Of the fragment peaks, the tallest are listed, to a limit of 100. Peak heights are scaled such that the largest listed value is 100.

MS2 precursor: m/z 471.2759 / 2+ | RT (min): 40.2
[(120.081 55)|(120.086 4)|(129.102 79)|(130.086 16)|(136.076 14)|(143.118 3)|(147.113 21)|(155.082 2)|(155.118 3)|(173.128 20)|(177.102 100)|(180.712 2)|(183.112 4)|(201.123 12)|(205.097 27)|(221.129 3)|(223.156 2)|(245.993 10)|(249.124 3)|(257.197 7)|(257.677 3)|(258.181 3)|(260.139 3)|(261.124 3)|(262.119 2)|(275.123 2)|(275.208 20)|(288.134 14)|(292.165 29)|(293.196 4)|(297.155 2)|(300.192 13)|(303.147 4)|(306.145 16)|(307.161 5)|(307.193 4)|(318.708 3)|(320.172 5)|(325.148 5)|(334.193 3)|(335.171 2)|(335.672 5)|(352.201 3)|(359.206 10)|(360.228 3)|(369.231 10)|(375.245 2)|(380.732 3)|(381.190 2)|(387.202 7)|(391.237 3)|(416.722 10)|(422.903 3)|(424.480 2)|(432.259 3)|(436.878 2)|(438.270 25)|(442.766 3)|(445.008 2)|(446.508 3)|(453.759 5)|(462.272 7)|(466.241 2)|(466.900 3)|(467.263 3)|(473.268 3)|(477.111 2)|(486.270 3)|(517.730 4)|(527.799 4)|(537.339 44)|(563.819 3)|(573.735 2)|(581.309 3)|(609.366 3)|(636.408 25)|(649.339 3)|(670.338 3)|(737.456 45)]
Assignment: GFTVVYKK (confidence 0.99)
Modifications: none; Molecular formula: C46H72N10O11; Mass error: -1.0 ppm; Matched intensity: 79%; Bonds covered: 7 of 7; Protein match: Large ribosomal subunit protein eL28 (LOC113499812, A0A7E5W7E8); Residues: 61-68; Organism: Trichoplusia ni; Neutral mass: 940.537 Da; Order taken from the database: none
Fragment matches:
imm(F): 120.081
y1-H2O: 129.102
y1-NH3: 130.086
imm(Y): 136.076
y1: 147.113
internal-TV-CO: 173.128
a2: 177.102
internal-TV-H2O: 183.112
internal-TV: 201.123
b2: 205.097
internal-FT-CO: 221.129
internal-FT: 249.124
y2-H2O: 257.197
y2-NH3: 258.181
y2: 275.208
b3-H2O: 288.134
internal-YK: 292.165
internal-TVV: 300.192
b3: 306.145
y5++: 318.708
y6-H2O++: 360.228
y6++: 369.231
b4-H2O: 387.202
internal-VYK: 391.237
y3: 438.270
y7++: 442.766
p-H2O++: 462.272
b5-H2O: 486.270
y4: 537.339
y5: 636.408
b6-H2O: 649.339
y6: 737.456

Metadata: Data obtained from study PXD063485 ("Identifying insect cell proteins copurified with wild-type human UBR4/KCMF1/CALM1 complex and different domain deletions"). Derived from Trichoplusia ni. Recorded for this sample: strain: High Five cells; material: purified recombinant human UBR4/KCMF1/CALM1 complex with copurified insect proteins; extract: HisTrap affinity and size-exclusion purification. Cleavage enzyme: trypsin. Instrument used: Orbitrap Exploris 480. Fragmentation used: HCD.